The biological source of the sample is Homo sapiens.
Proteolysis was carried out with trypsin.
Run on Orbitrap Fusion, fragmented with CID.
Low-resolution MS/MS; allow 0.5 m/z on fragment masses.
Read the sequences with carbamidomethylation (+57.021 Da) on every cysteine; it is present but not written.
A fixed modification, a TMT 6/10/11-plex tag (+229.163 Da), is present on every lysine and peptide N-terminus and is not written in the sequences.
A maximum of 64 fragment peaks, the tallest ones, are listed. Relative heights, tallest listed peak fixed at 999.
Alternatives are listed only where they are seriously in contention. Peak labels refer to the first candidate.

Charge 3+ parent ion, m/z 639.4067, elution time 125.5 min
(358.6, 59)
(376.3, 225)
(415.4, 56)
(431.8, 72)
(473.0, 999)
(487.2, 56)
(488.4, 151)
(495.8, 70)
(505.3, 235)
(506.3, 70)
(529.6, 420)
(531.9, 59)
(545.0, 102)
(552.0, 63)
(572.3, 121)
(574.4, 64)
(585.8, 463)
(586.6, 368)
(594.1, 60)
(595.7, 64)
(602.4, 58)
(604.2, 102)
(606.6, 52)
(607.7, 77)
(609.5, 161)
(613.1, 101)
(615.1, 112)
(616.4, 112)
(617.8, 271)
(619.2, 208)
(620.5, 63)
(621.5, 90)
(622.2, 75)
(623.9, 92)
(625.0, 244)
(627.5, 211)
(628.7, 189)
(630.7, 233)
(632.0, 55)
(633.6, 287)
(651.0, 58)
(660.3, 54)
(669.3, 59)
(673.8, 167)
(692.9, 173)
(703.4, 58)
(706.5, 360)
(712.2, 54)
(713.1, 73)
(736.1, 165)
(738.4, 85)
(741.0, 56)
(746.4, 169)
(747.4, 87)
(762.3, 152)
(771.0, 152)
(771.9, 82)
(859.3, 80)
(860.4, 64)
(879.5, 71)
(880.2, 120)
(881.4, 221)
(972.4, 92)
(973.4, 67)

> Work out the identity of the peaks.
376.3 (y1); 505.3 (y2); 746.4 (y4); 473.0 (b4^2+); 529.6 (b5^2+); 585.8 (b6^2+); 706.5 (b8^2+); 771.0 (b9^2+); 488.4 (y2-NH3); 616.4 (y3-NH3); 506.3 (y2 13C); 747.4 (y4 13C)

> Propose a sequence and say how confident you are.
KELDILLQEK
P(correct): 99%

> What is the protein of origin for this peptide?
ATP-dependent DNA/RNA helicase DHX36 (DHX36, Q9H2U1), residues 951 to 960.

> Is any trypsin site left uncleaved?
1; cleavage was missed after K1.

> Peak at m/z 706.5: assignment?
Ion b8^2+ is the peak at m/z 706.5: the first 8 residues (KELDILLQ), charge 2+.

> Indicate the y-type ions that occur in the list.
y1, y2 and y4.